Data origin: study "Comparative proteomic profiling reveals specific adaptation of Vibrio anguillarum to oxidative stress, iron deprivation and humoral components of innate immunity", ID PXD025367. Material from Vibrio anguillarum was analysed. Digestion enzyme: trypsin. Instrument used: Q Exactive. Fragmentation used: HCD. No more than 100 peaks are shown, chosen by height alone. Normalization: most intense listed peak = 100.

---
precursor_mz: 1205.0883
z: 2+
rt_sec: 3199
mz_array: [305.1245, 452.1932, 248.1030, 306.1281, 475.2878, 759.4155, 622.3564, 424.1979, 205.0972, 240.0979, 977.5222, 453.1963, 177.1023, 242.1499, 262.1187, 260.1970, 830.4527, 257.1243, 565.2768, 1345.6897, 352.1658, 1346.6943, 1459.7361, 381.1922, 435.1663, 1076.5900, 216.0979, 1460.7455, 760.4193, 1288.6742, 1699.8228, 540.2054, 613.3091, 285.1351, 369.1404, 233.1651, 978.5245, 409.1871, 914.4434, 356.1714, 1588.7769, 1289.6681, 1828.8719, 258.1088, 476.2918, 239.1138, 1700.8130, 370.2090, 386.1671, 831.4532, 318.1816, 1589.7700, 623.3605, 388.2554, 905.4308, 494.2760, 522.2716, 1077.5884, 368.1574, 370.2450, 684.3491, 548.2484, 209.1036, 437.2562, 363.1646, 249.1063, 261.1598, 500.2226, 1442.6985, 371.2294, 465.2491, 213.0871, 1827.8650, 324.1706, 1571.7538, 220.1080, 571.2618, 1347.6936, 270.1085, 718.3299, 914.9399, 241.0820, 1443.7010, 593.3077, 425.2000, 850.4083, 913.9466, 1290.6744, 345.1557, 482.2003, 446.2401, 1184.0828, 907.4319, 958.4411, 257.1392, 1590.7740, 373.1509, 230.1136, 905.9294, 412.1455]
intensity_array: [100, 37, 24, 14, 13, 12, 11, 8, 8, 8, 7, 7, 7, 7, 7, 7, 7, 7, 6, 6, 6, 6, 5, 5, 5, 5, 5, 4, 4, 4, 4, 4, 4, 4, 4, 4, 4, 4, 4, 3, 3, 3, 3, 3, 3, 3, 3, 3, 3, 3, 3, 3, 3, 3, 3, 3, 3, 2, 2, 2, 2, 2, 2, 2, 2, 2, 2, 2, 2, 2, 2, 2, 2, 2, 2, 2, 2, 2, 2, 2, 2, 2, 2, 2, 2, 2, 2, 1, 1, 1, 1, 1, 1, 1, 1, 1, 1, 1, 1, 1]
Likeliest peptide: [+43.0058]-GFGFIQQENGPDVFAHFSQIK
Assignment confidence: fairly high
Runners-up: none
Elemental formula: C111H157N29O32; Calculated monoisotopic mass: 2408.1549 Da; Mass error: +2.9 ppm; From protein: Cold-shock protein (DYL72_21195, A0A191W917); Residues: 17-37; Organism: Vibrio anguillarum
Annotation: FG-CO internal 177.1023, FG internal 205.0972, AH internal 209.1036, PD internal 213.0871, SQ internal 216.0979, a2 220.1080, QE-CO internal 230.1136, FI-CO internal 233.1651, QE-H2O internal 240.0979, IQ internal 242.1499, b2 248.1030, b2 isotope 249.1063, QQ internal 257.1243, HF-CO internal 257.1392, QE internal 258.1088, y2 260.1970, FI internal 261.1598, GPD internal 270.1085, HF internal 285.1351, b3 305.1245, b3 isotope 306.1281, GFI internal 318.1816, FSQ-H2O internal 345.1557, FGF internal 352.1658, FAH internal 356.1714, FSQ internal 363.1646, QQE-H2O internal 368.1574, IQQ internal 370.2090, y3-H2O 370.2450, y3-NH3 371.2294, QQE internal 386.1671, y3 388.2554, a4 424.1979, a4 isotope 425.2000, GFIQ internal 446.2401, b4 452.1932, b4 isotope 453.1963, FGFI internal 465.2491, y4 475.2878, y4 isotope 476.2918, HFSQ internal 500.2226, b5 565.2768, y5 622.3564, y5 isotope 623.3605, y6 759.4155, y6 isotope 760.4193, y7 830.4527, y7 isotope 831.4532, y15-NH3 2+ 850.4083, y16-H2O 2+ 913.9466, y16-NH3 2+ 914.4434, y16-NH3 2+ isotope 914.9399, y8 977.5222, y8 isotope 978.5245, y9 1076.5900, y9 isotope 1077.5884, y11 1288.6742, y11 isotope 1289.6681, y11 2nd isotope 1290.6744, y12 1345.6897, y12 isotope 1346.6943, y12 2nd isotope 1347.6936, y13-NH3 1442.6985, y13-NH3 isotope 1443.7010, y13 1459.7361, y13 isotope 1460.7455, y14-NH3 1571.7538, y14 1588.7769, y14 isotope 1589.7700, y14 2nd isotope 1590.7740, y15-NH3 1699.8228, y15-NH3 isotope 1700.8130, y16-NH3 1827.8650, y16-NH3 isotope 1828.8719